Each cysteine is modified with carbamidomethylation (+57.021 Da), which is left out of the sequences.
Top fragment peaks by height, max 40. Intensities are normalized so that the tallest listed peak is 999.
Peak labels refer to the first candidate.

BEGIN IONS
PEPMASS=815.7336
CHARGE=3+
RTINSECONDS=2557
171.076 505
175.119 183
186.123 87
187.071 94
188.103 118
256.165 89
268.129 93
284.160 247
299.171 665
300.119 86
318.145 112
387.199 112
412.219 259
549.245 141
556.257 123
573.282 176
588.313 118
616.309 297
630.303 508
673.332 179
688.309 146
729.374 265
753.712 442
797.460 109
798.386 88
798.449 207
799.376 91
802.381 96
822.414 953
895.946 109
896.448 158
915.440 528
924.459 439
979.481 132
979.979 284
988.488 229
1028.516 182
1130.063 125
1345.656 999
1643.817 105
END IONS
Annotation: y1 (175.119), y5 (573.282), y6 (630.303), y7 (729.374), y9 (915.440), y10 (1028.516), y13 (1345.656), y13^2 (673.332), y16 (1643.817), y16^2 (822.414), y17^2 (895.946), y18^2 (924.459), y19^2 (988.488), y22^2 (1130.063), y22^3 (753.712), b2 (187.071), b3 (300.119), b8 (802.381), y5-NH3 (556.257), y19-H2O^2 (979.481), y19-NH3^2 (979.979), internal P(ox)G (171.076), internal GK (186.123), internal GPP(ox) (268.129), internal P(ox)GL (284.160), internal GLQ (299.171), internal GFP(ox) (318.145), internal P(ox)GLQ (412.219), internal P(ox)GLQGF (616.309), y17^2 isotope (896.448)
Best candidate: GEP(ox)GLQGFP(ox)GKP(ox)GFLGEVGPP(ox)GMR
Confidence in the match: favoured
Not ruled out: GEP(ox)GLQGFP(ox)GKP(ox)GFLGEVGPPGM(ox)R [outside chance]
The doubt is over which residue is modified.
Observed mass: 2444.179 Da

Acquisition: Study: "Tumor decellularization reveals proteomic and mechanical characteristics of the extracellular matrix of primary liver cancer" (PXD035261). The analysed material came from Homo sapiens. The study characterizes the extracellular matrix of primary liver cancers (hepatocellular carcinoma and cholangiocarcinoma) by decellularizing tumor and adjacent liver tissue and profiling the matrix proteome, alongside mechanical testing. Tumor and adjacent non-tumor matrix scaffolds from patients were analyzed by label-free proteomics, some with repeat injections. Enzyme: trypsin. Tandem mass spectra were obtained on Orbitrap Fusion Lumos by means of HCD fragmentation.